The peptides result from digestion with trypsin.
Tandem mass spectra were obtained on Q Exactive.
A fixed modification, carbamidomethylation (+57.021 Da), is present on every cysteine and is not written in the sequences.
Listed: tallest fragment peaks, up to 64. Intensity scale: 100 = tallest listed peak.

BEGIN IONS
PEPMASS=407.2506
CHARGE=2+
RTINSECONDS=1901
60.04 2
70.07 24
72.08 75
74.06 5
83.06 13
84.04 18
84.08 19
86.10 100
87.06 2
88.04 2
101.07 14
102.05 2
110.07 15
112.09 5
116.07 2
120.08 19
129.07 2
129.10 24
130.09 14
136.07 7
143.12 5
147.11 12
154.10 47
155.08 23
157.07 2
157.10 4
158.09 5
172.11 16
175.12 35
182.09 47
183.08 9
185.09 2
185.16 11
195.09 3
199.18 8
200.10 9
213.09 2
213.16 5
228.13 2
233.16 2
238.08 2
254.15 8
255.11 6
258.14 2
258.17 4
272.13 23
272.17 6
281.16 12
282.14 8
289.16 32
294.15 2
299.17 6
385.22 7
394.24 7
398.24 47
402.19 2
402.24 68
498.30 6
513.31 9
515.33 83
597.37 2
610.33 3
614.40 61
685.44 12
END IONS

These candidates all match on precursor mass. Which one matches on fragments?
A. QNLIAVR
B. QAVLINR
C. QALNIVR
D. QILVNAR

B; QAVLINR.

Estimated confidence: 0.98
Ions assigned: imm. V (72.08); imm. Q-17 (84.04); imm. L/I (86.10); imm. N (87.06); a1 (101.07); imm. R-17 (112.09); y1-17 (158.09); a2 (172.11); y1 (175.12); b2-18 (182.09); b2-17 (183.08); int(VL-28) (185.16); b2 (200.10); int(VL) (213.16); int(IN) (228.13); y4^2 (258.17); y2-17 (272.13); b3-18 (281.16); b3-17 (282.14); y2 (289.16); b3 (299.17); y3-17 (385.22); b4-18 (394.24); prec-18^2 (398.24); y3 (402.24); y4-17 (498.30); y4 (515.33); y5-17 (597.37); y5 (614.40); y6 (685.44)